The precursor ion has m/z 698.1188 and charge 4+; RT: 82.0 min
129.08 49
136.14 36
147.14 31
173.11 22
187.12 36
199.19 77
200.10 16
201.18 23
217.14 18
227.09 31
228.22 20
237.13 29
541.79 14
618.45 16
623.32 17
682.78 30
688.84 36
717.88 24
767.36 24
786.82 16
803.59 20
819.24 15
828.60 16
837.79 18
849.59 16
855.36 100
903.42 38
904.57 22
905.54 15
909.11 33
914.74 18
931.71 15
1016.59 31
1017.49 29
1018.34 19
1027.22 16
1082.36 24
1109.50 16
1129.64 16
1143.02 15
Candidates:
1. IISFVREGGGLLIGAQAWHWSYSNK, 90%
Calculated mass: 2788.4449 Da
Source protein: TRPM8 channel-associated factor homolog (LOC108711268, A0A1L8GZZ1)
Residues: 137-161
Neutral mass: 2788.446 Da
Order not fixed by the main ion series: S3-G10, G14-N24
Assigned peaks:
| m/z | ion |
|---|---|
| 147.14 | y1 +K |
| 717.88 | y12 2+ |
| 855.36 | y23 3+ |
| 227.09 | b2 +II |
| 1016.59 | b10 |
| 1129.64 | b11 +L |
| 129.08 | y1-H2O |
| 767.36 | y6-NH3 |
| 828.60 | b7-NH3 |
| 199.19 | a2 |
| 136.14 | imm Y |

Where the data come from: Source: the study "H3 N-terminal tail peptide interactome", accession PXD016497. organism=Xenopus laevis. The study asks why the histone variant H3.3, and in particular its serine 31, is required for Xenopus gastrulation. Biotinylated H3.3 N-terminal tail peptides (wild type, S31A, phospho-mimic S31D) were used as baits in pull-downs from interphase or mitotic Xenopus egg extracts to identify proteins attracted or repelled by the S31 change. The digest was prepared with trypsin. Instrument: Orbitrap Fusion, HCD. Low-resolution MS/MS; allow 0.5 m/z on fragment masses.